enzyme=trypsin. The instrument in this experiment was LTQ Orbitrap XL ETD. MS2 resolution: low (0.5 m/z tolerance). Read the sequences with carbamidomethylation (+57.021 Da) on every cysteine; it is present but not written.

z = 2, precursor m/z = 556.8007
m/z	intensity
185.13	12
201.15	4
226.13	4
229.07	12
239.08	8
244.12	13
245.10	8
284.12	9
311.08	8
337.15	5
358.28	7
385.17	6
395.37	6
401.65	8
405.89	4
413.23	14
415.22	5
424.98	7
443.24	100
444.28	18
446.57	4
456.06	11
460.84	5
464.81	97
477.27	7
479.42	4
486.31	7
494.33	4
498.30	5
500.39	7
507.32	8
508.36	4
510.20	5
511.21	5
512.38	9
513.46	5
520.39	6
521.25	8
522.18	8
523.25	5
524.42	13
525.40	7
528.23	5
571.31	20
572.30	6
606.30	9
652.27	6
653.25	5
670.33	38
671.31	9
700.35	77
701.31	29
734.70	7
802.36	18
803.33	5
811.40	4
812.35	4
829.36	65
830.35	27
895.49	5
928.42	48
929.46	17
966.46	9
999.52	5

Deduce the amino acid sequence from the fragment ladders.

Precursor m/z 556.8007 at 2+ works out to 1111.587 Da neutral mass.

The y ions, taken from the C-terminus, build up from water plus a proton (19.018):
y? 443.24: +424.22 = an open gap
y? 571.31: +128.07 = K/Q
y? 700.35: +129.04 = E
y? 829.36: +129.01 = E
y? 928.42: +99.06 = V
y? 999.52: +71.10 = A
MH+ minus the last y ion: 113.07 = L/I

b series (read from the N-terminus; start 1.007, a proton):
b2 185.13: +184.12 = a gap, perhaps A + L/I, or P + S
b3 284.12: +98.99 = V
b4 413.23: +129.11 = E
b6 670.33: +257.10 = a gap, perhaps A + W, or C(+57.02) + P, or E + K/Q, or R + T
b8 895.49: +225.16 = a gap, perhaps K/Q + P
b9 966.46: +70.97 = A
Beyond the last b ion, up to the whole peptide (MH+, less water): 128.12 = K/Q

That gives LAVEE(K/Q){225.16}A(K/Q); these steps do not settle the rest. I and L are not distinguished.

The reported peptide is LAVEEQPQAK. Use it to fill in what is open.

PQ weighs 225.111, for the gap of 225.16.
Whole peptide: calculated 1111.587 Da, measured 1111.587.

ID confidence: 0.99
Annotated peaks:
| m/z | ion |
|---|---|
| 443.24 | y4 |
| 571.31 | y5 +Q |
| 700.35 | y6 +E |
| 829.36 | y7 +E |
| 415.22 | y7++ |
| 928.42 | y8 +V |
| 464.81 | y8++ |
| 999.52 | y9 +A |
| 185.13 | b2 +LA |
| 284.12 | b3 +V |
| 413.23 | b4 +E |
| 670.33 | b6 +EQ |
| 895.49 | b8 +PQ |
| 966.46 | b9 +A |
| 201.15 | y2-NH3 |
| 811.40 | y7-H2O |
| 652.27 | b6-H2O |
| 385.17 | a4 |
| 444.28 | y4 iso1 |
| 572.30 | y5 iso1 |
| 671.31 | b6 iso1 |
| 701.31 | y6 iso1 |
| 830.35 | y7 iso1 |
| 929.46 | y8 iso1 |